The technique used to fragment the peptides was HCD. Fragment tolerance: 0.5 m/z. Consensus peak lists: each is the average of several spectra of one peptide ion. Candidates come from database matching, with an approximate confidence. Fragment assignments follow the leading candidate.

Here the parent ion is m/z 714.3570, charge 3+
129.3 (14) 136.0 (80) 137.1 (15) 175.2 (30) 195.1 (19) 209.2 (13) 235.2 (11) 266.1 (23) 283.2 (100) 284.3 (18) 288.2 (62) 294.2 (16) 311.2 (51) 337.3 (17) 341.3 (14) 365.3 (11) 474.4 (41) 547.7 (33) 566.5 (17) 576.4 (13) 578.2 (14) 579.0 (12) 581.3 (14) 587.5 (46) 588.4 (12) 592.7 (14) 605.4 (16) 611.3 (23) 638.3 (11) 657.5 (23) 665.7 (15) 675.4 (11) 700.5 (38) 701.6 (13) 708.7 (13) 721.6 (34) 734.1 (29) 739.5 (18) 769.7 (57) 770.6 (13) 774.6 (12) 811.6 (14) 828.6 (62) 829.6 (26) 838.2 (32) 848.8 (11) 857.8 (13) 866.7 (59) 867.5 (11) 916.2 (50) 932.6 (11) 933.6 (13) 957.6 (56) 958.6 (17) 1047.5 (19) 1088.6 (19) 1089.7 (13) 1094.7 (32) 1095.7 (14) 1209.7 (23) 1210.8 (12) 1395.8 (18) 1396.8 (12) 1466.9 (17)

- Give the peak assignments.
  y1 +R = 175.2, y2 +I = 288.2, y3++ +E = 209.2, y4 +G = 474.4, y5 +L = 587.5, y6 +L = 700.5, y7 +Q = 828.6, y8 +E = 957.6, y9 +H = 1094.7, y9++ = 547.7, y10 +D = 1209.7, y10++ = 605.4, y11 +W = 1395.8, y12 +A = 1466.9, y12++ = 734.1, y13++ +A = 769.7, y14++ +H = 838.2, y15++ +G = 866.7, y15+++ = 578.2, y16++ +V = 916.2, y16+++ = 611.3, y17+++ +Y = 665.7, b2 +FY = 311.2, b6 = 675.4, b8 +AW = 932.6, b9 +D = 1047.5, b12++ +HEQ = 721.6, y7-NH3 = 811.6, a2 = 283.2, b11++ or b6-H2O = 657.5, precursor-H2O+++ = 708.7, immonium Y = 136.0, y5 iso1 = 588.4, y6 iso1 = 701.6, y7 iso1 = 829.6, y8 iso1 = 958.6, y9 iso1 = 1095.7, y10 iso1 = 1210.8, y11 iso1 = 1396.8

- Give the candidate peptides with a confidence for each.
  FYVGHAAWDHEQLLGEIR
Probability: 99%

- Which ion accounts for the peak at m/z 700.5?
  The m/z 700.5 peak is y6, meaning the last 6 residues (LLGEIR), charge 1+.

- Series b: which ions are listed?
  b2, b6, b8, b9 and b12.